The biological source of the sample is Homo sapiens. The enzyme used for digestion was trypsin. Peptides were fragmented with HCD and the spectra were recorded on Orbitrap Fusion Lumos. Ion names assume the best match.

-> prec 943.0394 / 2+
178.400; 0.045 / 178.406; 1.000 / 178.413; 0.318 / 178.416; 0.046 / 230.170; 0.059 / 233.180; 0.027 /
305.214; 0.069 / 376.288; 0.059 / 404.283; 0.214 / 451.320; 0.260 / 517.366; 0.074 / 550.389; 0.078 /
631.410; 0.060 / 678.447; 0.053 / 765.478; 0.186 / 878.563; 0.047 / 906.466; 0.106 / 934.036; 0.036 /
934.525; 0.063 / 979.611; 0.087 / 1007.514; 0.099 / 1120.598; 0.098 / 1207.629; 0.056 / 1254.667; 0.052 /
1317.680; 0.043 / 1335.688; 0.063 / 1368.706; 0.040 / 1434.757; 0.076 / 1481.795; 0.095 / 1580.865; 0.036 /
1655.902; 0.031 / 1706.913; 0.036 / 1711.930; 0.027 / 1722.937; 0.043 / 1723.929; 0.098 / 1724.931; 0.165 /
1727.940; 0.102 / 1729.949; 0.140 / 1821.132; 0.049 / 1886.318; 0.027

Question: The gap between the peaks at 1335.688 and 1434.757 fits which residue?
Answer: The residue matching the gap of 99.069 is valine (V), residue mass 99.068.

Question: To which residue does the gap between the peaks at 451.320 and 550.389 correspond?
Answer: Between the peaks lies a gap of 99.069, matching valine (V), for which the residue mass is 99.068.

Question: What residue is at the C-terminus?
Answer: K (lysine).

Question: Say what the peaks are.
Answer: tag ion = 305.21, a1+ = 376.29, b1+ = 404.28, y1+ = 451.32, b2+ = 517.37, y2+ = 550.39, b3+ = 631.41, y3+ = 678.45, y4+ = 765.48, y5+ = 878.56, b5+ = 906.47, prec-H2O++ = 934.04, prec-NH3++ = 934.53, y6+ = 979.61, b6+ = 1007.51, b7+ = 1120.60, b8+ = 1207.63, y8+ = 1254.67, b9-H2O+ = 1317.68, b9+ = 1335.69, y9+ = 1368.71, b10+ = 1434.76, y10+ = 1481.80

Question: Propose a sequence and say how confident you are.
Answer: (tmtpro)-VLNC(cam)DTISQVK(tmtpro)
Reliability: 0.99

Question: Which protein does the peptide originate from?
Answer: Plexin-B2 (PLXNB2, O15031), residues 1481 to 1491.

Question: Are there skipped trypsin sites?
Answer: Zero missed sites.

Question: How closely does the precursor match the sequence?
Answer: Taking 943.0391 as the calculated m/z, the error equals +0.4 ppm.

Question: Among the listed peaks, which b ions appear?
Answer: b1, b2, b3, b5, b6, b7, b8, b9 and b10.